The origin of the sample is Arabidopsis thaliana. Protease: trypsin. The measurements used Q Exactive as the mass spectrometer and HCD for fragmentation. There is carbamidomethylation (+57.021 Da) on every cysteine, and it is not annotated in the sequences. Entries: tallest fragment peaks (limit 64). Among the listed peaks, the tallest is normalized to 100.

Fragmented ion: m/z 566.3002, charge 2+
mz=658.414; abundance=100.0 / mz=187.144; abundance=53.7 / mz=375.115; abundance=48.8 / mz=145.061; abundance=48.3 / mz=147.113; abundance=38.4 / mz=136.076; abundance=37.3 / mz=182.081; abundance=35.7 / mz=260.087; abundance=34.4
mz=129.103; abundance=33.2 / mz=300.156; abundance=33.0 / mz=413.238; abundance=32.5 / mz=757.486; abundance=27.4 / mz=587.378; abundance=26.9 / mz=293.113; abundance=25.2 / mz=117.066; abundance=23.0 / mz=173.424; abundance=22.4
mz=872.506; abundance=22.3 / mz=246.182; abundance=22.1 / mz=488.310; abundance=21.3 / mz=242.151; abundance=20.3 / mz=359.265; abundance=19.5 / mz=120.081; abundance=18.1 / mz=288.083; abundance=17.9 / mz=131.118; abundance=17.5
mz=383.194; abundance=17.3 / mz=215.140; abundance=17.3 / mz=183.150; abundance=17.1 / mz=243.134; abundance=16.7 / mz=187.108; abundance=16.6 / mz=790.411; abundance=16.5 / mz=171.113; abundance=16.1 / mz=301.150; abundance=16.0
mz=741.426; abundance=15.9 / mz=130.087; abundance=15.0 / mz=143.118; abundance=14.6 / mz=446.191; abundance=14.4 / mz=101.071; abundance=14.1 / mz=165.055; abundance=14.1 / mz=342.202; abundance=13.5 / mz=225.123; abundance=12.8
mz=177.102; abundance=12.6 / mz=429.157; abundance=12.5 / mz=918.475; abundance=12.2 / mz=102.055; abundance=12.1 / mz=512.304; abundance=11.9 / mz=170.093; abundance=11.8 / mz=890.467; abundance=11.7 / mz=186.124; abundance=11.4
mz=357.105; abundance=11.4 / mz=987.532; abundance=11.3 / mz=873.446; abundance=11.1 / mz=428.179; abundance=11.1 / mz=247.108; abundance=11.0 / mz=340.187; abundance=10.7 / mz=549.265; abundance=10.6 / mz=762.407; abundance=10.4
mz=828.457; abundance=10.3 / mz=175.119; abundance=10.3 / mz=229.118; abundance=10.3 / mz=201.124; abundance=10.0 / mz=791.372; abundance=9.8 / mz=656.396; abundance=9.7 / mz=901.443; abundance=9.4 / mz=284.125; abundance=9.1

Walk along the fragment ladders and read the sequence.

Precursor neutral mass is 1130.586 Da (m/z 566.3002, charge state 2+).

y series | from C-terminus | start H2O + H+ (19.018):
y1 147.113: +128.095 = K
y2 246.182: +99.069 = V
y3 359.265: +113.083 = L/I
y4 488.310: +129.045 = E
y5 587.378: +99.068 = V
y6 658.414: +71.036 = A
y7 757.486: +99.072 = V
y8 872.506: +115.020 = D
y9 987.532: +115.026 = D
Subtract the last y ion from the whole peptide (MH+): 144.06 = maybe G + S; order not shown

b series, read from the N-terminus, starting from a proton (1.007):
b2 145.061: +144.054 = maybe G + S; order not shown
b3 260.087: +115.026 = D
b4 375.115: +115.028 = D

The steps fix (144.054 Da)DDVAVELVK, where a mass stands for residues that they leave open. L = Leu or Ile.

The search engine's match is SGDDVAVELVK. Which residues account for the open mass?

144.054 = SG (calculated 144.053)
Total: 1130.582 Da calculated, 1130.586 Da from the precursor.

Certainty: 0.99
Interpreted peaks: 102.06 is imm E; 117.07 is a2; 129.10 is y1-H2O; 130.09 is y1-NH3; 145.06 is b2; 147.11 is y1; 246.18 is y2; 260.09 is b3; 288.08 is internal GDD; 300.16 is internal AVE; 342.20 is internal VEL; 357.11 is b4-H2O; 359.27 is y3; 375.12 is b4; 413.24 is internal AVEL; 488.31 is y4; 587.38 is y5; 658.41 is y6; 757.49 is y7; 872.51 is y8; 987.53 is y9